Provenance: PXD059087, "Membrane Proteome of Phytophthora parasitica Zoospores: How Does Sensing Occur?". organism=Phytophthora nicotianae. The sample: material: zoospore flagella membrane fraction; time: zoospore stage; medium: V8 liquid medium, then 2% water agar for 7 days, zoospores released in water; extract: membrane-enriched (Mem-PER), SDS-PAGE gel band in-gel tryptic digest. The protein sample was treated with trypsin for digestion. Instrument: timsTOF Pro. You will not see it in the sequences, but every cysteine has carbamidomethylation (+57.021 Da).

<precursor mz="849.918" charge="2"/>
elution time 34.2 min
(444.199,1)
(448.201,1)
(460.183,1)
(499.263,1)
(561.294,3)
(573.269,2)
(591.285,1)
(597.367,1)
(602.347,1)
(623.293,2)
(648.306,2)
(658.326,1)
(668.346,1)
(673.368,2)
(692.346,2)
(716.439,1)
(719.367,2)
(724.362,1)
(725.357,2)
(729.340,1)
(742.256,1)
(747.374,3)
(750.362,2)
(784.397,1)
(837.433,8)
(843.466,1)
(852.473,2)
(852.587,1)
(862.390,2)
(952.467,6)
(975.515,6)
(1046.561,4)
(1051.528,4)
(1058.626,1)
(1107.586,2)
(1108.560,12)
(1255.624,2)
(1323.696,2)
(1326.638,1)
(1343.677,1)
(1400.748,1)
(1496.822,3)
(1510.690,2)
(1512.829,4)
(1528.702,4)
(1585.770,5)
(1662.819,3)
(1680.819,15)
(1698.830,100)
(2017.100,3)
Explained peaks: 448.201 [y4]; 561.294 [y5 +L]; 724.362 [y6 +Y]; 837.433 [y7 +L]; 952.467 [y8 +D]; 1051.528 [y9 +V]; 1108.560 [y10 +G]; 1255.624 [y11 +F]; 1528.702 [y14 +EGS]; 1585.770 [y15 +G]; 591.285 [b6]; 648.306 [b7 +G]; 747.374 [b8 +V]; 862.390 [b9 +D]; 1510.690 [y14-H2O]; 573.269 [b6-H2O]; 1698.830 [precursor]
Candidate peptides:
1. LGEGSFGVDLYLDGEK (prob. 0.99)
Bond coverage: 10 of 15; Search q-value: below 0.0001; Observed mass: 1697.821 Da; Order taken from the database: E3-S5, D13-K16